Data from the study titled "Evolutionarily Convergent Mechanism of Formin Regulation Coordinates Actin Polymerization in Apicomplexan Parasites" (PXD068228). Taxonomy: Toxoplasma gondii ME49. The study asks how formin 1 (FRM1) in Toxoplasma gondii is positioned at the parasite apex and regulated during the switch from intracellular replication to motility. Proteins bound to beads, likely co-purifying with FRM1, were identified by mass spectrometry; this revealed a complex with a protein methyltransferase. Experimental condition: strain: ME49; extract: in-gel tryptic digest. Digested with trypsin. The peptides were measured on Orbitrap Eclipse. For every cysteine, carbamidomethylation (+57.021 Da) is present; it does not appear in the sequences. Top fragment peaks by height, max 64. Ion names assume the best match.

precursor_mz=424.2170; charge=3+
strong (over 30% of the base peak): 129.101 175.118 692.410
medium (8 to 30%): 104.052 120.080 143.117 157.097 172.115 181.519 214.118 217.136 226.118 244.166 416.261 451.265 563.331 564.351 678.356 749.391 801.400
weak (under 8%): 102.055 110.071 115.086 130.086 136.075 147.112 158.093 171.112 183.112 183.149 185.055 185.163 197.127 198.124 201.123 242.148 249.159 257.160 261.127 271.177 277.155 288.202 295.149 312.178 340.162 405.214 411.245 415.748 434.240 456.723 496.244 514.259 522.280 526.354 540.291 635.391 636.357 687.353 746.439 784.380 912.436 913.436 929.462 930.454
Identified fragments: 175.118 is y(1); 312.178 is y(2); 411.245 is y(3); 540.291 is y(4); 687.353 is y(5); 801.400 is y(6); 929.462 is y(7); 158.093 is y(1)-NH3; 295.149 is y(2)-NH3; 522.280 is y(4)-H2O; 784.380 is y(6)-NH3; 912.436 is y(7)-NH3; 456.723 is y(7)-NH3 2+; 217.136 is a(2); 340.162 is internal-PQN; 102.055 is immonium E; 104.052 is immonium M; 110.071 is immonium H; 120.080 is immonium F; 913.436 is y(7)-NH3 isotope
ID: MLPQNFEVHR
Chance of being right: 0.99
Alternative assignments: -
Mods: none
Calculated mass: 1269.6288 Da
Error: +0.3 ppm
Explained intensity: 27%
Bonds covered: 7 of 9
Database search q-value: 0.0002
Precursor neutral mass: 1269.629 Da
Residues the ladder does not order: M1-P3